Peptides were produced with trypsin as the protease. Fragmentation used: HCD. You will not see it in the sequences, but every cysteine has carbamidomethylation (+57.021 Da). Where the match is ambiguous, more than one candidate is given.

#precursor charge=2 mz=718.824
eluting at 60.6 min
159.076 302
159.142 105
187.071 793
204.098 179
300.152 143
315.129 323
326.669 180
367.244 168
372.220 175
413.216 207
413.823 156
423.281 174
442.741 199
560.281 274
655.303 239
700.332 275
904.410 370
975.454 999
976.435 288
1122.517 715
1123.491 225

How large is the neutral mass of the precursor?
That works out to 1435.633 Da: (m/z − 1.00728) × 2.

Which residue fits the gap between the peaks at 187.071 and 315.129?
A residue mass of 128.059, that of glutamine (Q), matches the observed gap of 128.058.

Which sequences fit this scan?
DAQFANTEFHEK
Assignment confidence: 99%

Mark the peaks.
975.454 y8+, 187.071 b2+, 1122.517 y9+, 904.410 y7+, 315.129 b3+, 159.076 a2+, 560.281 y4+, 413.216 y3+

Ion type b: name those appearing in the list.
b2 and b3.

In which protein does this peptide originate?
MCP chemotaxis protein (MCP, Q6MKA3, Bdellovibrio bacteriovorus), residues 123 to 134.